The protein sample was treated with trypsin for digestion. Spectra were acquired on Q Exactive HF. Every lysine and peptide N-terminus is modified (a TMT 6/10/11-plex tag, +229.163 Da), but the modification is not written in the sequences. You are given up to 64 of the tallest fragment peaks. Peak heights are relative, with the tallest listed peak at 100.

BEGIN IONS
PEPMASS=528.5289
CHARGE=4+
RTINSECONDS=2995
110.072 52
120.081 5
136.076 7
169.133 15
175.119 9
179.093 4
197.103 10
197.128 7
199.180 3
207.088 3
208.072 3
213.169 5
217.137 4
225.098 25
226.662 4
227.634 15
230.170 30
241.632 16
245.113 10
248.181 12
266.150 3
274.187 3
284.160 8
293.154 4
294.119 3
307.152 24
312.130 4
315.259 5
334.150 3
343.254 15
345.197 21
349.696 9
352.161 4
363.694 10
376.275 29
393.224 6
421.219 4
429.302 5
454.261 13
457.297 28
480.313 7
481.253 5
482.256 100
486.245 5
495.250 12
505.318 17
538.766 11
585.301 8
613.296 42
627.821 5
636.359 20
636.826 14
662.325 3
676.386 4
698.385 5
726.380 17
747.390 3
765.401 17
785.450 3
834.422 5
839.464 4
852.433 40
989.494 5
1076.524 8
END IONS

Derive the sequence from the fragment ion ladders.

Precursor neutral mass is 2110.086 Da (m/z 528.5289, charge state 4+).

Start at 19.018 (water plus a proton) and follow the y series from the C-terminus:
y1 376.275: +357.257 = K(+229.16)
y2 505.318: +129.043 = E
y3 636.359: +131.041 = M
y4 765.401: +129.042 = E
y5 852.433: +87.032 = S
y6 989.494: +137.061 = H
y7 1076.524: +87.030 = S
Final y -> MH+: 1034.57 = an unread stretch

In the b series, reading runs from the N-terminus and begins at a proton (1.007):
b1 345.197: +344.190 = D with the terminal +229.16
b2 482.256: +137.059 = H
b3 613.296: +131.040 = M
b4 726.380: +113.084 = L/I
b5 839.464: +113.084 = L/I

From b 839.464, y 1076.524 and the neutral mass: 196.11 = possibly P + V

What the steps support is DHMLL<196.11>SHSEMEK; they leave the rest open. L is written for L/I.

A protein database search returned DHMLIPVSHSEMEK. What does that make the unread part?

PV accounts for the 196.11 gap (calc. 196.121).
The peptide's calculated mass is 2110.096 Da.

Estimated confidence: 0.99
Fragment matches:
- 376.275: y1
- 505.318: y2
- 636.359: y3
- 765.401: y4
- 852.433: y5
- 989.494: y6
- 495.250: y6(2+)
- 1076.524: y7
- 538.766: y7(2+)
- 636.826: y9(2+)
- 345.197: b1
- 482.256: b2
- 241.632: b2(2+)
- 613.296: b3
- 307.152: b3(2+)
- 726.380: b4
- 363.694: b4(2+)
- 839.464: b5
- 747.390: y4-H2O
- 834.422: y5-H2O
- 486.245: y6-H2O(2+)
- 627.821: y9-H2O(2+)
- 454.261: a2
- 585.301: a3
- 698.385: a4
- 169.133: internal PV-CO
- 197.103: internal SH-CO
- 197.128: internal PV
- 207.088: internal SH-H2O
- 225.098: internal SH
- 266.150: internal PVS-H2O
- 284.160: internal PVS
- 294.119: internal SHS-H2O
- 312.130: internal SHS
- 421.219: internal PVSH
- 110.072: Imm-H
- 230.170: tag ion